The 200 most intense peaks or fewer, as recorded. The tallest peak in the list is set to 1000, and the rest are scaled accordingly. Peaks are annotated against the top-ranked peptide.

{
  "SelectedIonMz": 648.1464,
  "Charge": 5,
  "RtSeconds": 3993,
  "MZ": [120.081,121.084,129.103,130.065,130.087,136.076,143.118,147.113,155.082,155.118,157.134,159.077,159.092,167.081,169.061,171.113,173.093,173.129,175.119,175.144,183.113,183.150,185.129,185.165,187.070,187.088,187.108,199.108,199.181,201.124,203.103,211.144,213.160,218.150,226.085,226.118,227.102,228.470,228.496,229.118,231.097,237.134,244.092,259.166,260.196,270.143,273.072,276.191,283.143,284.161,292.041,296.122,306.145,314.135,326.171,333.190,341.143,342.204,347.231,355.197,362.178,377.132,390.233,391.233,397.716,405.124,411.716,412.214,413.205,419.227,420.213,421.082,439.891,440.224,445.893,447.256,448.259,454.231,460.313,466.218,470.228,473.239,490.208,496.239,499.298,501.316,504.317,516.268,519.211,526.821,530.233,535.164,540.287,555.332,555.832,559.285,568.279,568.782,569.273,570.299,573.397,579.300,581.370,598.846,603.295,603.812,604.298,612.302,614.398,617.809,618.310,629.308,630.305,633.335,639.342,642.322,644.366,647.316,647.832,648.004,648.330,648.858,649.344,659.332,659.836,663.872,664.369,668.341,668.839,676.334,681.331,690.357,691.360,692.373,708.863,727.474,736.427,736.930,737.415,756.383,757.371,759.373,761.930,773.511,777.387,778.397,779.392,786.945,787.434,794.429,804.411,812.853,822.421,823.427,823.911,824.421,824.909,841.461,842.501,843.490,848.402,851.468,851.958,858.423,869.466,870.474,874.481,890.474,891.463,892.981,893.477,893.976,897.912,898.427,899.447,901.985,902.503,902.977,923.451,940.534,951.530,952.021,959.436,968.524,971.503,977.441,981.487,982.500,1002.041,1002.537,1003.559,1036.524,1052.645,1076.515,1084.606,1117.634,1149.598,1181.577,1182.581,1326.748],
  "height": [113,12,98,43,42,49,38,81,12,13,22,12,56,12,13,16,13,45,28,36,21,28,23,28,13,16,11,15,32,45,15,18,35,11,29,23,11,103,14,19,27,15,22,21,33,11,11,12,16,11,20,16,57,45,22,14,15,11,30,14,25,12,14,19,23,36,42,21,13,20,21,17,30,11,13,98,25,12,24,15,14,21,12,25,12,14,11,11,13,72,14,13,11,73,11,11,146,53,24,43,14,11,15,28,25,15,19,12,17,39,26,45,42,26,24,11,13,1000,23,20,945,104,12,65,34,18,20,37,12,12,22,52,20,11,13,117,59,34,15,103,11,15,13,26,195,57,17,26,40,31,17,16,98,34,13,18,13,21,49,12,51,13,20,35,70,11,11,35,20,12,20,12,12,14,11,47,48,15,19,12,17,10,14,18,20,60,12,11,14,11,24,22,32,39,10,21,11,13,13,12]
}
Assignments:
mz,ion
147.113,y1 +K
260.196,y2 +L
347.231,y3 +S
460.313,y4 +L
573.397,y5 +I
773.511,y7 +SL
1117.634,y10 +NTE
736.427,y13^2 +PEK
786.945,y14^2 +T
851.468,y15^2 +E
901.985,y16^2 +T
951.530,y17^2 +V
1002.041,y18^2 +T
466.218,b4
579.300,b5 +L
362.178,b7^2 +SG
822.421,b8 +V
411.716,b8^2
568.279,b11^2 +PTD
617.809,b12^2 +V
668.341,b13^2 +T
445.893,b13^3
129.103,y1-H2O
130.087,y1-NH3
892.981,y16-H2O^2
893.477,y16-NH3^2
804.411,b8-H2O
659.332,b13-H2O^2
708.863,b14-H2O^2
823.911,b16-H2O^2
923.451,b18-NH3^2
794.429,a8
296.122,int(PTD-H2O)
314.135,int(PTD)
355.197,int(PEK)
413.205,int(VPTD)
473.239,int(EKNT)
412.214,b8^2 iso1
568.782,b11^2 iso1
618.310,b12^2 iso1
659.836,b13-H2O^2 iso1
668.839,b13^2 iso1
736.930,y13^2 iso1
823.427,b8 iso1
893.976,y16-NH3^2 iso1
1002.537,y18^2 iso1
Possible peptides:
1. GRDHLSGVPTDVTVTETPEKNTESLILSLK 90%
PTMs: none; Error: +0.6 ppm; Intensity explained: 20%; Cleavages seen: 18 of 29; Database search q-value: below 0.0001; Observed mass: 3235.696 Da

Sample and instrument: The sample material stems from Homo sapiens. Conditions of this sample: strain: HEK-293T; material: nuclear extract; extract: mNeonGreen-Trap immunoprecipitation. Enzymatic digestion was performed using trypsin. Acquired on Orbitrap Exploris 480 with HCD.